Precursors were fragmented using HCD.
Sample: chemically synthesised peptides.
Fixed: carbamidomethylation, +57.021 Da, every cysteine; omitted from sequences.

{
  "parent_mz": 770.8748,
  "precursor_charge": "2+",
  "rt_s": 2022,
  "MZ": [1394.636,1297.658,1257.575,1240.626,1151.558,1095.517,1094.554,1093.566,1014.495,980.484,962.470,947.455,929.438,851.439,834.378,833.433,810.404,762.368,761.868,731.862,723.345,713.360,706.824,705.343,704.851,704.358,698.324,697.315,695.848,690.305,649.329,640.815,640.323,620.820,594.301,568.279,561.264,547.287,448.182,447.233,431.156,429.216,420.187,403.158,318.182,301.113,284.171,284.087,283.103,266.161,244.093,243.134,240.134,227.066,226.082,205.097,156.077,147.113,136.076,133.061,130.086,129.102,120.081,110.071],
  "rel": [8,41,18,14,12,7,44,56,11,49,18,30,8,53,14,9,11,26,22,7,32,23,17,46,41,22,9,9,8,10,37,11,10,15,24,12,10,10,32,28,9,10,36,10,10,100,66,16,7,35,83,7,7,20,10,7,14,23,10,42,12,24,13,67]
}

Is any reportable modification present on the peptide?
No modifications to list.

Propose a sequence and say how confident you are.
{"DQGFLEKEFYHK": "very strong"}

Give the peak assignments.
301.113: b3 | 244.093: b2 | 110.071: immonium H | 284.171: y2 | 1093.566: y8 | 851.439: y6 | 980.484: y7 | 1297.658: y10 | 704.851: y11-NH3^2 | 649.329: y10^2 | 420.187: a4 | 266.161: y2-H2O | 448.182: b4 | 723.345: y5 | 447.233: y3 | 762.368: p-NH3^2 | 594.301: y4 | 129.102: y1-H2O | 147.113: y1 | 713.360: y11^2 | 704.358: y11-H2O^2 | 761.868: p-H2O^2 | 227.066: b2-NH3 | 962.470: y7-H2O | 1257.575: b10 | 284.087: b3-NH3 | 620.820: y9^2 | 1240.626: y9 | 120.081: immonium F | 130.086: y1-NH3 | 568.279: KEFY internal | 640.815: y10-NH3^2 | 318.182: GFL internal | 226.082: b2-H2O | 547.287: y8^2 | 136.076: immonium Y | 640.323: y10-H2O^2 | 690.305: b6 | 561.264: b5 | 431.156: b4-NH3 | 833.433: y6-H2O | 929.438: b8-H2O | 1394.636: b11 | 243.134: LE internal | 205.097: GF internal | 283.103: b3-H2O